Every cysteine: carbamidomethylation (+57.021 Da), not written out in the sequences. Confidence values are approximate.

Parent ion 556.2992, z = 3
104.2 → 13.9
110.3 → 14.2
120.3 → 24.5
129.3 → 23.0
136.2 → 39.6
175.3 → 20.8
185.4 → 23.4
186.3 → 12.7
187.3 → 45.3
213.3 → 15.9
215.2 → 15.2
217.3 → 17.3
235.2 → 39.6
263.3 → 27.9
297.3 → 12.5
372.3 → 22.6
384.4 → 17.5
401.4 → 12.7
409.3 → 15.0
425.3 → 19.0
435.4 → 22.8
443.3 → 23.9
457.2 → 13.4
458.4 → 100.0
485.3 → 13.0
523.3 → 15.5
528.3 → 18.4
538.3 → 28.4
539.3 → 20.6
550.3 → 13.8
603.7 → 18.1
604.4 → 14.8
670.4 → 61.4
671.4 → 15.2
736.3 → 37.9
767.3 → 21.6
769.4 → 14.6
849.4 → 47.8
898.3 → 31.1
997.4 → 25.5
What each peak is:
y1	175.3
y3	401.4
y4	458.4
y6	670.4
y7	769.4
b7	767.3
b7^2	384.4
b8	898.3
b9	997.4
M immonium	104.2
Y immonium	136.2
y6 M+1	671.4
ID: YKDSGSEMVLVGLLR
Confidence: 90%
Could also be: n/a
Modified residues: none
Monoisotopic mass: 1665.8760 Da
Error: -0.1 ppm
Bond coverage: 6 of 14
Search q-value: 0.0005

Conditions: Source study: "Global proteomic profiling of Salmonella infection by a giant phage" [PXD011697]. Taxonomy: Salmonella phage SPN3US. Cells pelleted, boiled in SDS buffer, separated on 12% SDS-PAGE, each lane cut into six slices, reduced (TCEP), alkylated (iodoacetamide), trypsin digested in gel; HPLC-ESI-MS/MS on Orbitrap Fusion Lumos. The sample: material: cells; medium: M9CA medium with glucose. Protein digestion was performed with trypsin. Data were collected on Orbitrap Fusion Lumos. The fragment scans are low resolution (about ±0.5 m/z).